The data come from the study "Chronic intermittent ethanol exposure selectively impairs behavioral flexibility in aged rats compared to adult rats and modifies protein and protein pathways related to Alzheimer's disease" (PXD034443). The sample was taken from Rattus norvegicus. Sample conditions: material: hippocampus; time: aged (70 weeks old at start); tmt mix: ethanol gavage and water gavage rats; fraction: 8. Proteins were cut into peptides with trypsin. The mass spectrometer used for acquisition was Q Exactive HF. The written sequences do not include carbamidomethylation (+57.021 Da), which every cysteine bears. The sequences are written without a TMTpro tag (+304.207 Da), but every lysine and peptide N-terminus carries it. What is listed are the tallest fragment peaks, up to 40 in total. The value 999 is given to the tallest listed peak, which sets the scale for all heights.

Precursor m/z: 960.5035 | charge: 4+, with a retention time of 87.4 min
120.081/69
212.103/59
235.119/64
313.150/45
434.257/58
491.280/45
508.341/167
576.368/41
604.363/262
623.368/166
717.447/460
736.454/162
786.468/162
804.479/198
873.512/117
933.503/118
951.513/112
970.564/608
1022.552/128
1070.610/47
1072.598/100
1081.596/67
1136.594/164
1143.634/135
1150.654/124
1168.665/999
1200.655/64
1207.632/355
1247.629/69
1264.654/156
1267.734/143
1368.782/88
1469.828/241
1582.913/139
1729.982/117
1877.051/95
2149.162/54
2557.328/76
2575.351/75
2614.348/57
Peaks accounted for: y2+ at 508.34; y3+ at 623.37; y4+ at 736.45; y5+ at 873.51; y6+ at 970.56; y8+ at 1168.67; y9+ at 1267.73; y10+ at 1368.78; y11+ at 1469.83; y12+ at 1582.91; y13+ at 1729.98; y14+ at 1877.05; y17+ at 2149.16; y21+ at 2575.35; b1+ at 434.26; b2+ at 491.28; b3+ at 604.36; b4+ at 717.45; b5+ at 804.48; b6+ at 951.51; b7+ at 1022.55; b8+ at 1136.59; b9+ at 1207.63; b10+ at 1264.65; y8-H2O+ at 1150.65; y21-H2O+ at 2557.33; y22-H2O+ at 2614.35; b5-H2O+ at 786.47; b6-H2O+ at 933.50; b8-CH4SO+ at 1072.60; b9-CH4SO+ at 1143.63; b10-CH4SO+ at 1200.66; b10-NH3+ at 1247.63; a3+ at 576.37; internal-PN at 212.10; internal-PH at 235.12; internal-PNT at 313.15; F immonium at 120.08
Assignment: EGLLSM(ox)ANAGPNTNGSQFFITTVPTPHLDGK
Confidence: near certain
Not ruled out: none close
Modified residues: oxidation on M6; Theoretical neutral mass: 3837.9857 Da; Matched intensity: 98%; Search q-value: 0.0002; Measured neutral mass: 3837.985 Da; Order not fixed by the main ion series: P11-N14, G15-Q17, P24-T25, G30-K31